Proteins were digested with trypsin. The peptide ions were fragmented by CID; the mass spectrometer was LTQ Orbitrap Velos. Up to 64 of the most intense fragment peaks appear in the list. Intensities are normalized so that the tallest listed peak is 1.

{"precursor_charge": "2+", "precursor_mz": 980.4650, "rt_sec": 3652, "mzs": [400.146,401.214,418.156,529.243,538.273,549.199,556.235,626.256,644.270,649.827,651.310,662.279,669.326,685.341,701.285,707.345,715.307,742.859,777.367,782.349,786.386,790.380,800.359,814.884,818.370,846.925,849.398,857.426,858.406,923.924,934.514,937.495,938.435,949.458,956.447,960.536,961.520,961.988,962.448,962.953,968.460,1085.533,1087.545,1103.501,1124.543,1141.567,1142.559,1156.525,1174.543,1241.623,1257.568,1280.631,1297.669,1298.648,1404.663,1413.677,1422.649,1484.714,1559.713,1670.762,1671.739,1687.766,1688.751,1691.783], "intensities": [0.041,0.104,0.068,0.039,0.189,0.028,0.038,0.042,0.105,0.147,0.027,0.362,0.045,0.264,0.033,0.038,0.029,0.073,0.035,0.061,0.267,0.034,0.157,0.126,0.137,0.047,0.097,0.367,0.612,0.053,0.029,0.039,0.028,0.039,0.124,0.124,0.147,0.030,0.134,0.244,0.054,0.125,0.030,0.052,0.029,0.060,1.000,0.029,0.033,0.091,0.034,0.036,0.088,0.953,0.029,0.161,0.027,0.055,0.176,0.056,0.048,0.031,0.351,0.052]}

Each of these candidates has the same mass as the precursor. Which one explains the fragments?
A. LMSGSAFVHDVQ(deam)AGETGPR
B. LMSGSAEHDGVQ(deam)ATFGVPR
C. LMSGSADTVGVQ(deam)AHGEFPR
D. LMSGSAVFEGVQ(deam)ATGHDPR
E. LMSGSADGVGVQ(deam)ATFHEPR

Candidate E, LMSGSADGVGVQ(deam)ATFHEPR.

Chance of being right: 0.99
Ion assignments:
401.214,y_3
538.273,y_4
685.341,y_5
786.386,y_6
857.426,y_7
1085.533,y_9
1142.559,y_10
1241.623,y_11
1298.648,y_12
649.827,y_12++
1413.677,y_13
707.345,y_13++
1484.714,y_14
742.859,y_14++
814.884,y_16++
858.406,y_17++
923.924,y_18++
662.279,b_7
818.370,b_9
1103.501,b_12
1174.543,b_13
1422.649,b_15
1559.713,b_16
1688.751,b_17
968.460,y_8-H2O
1124.543,y_10-H2O
1280.631,y_12-H2O
777.367,y_15-H2O++
849.398,y_17-H2O++
529.243,b_6-H2O
644.270,b_7-H2O
701.285,b_8-H2O
800.359,b_9-H2O
956.447,b_11-H2O
1156.525,b_13-H2O
1257.568,b_14-H2O
1670.762,b_17-H2O
1671.739,b_17-NH3
790.380,a_9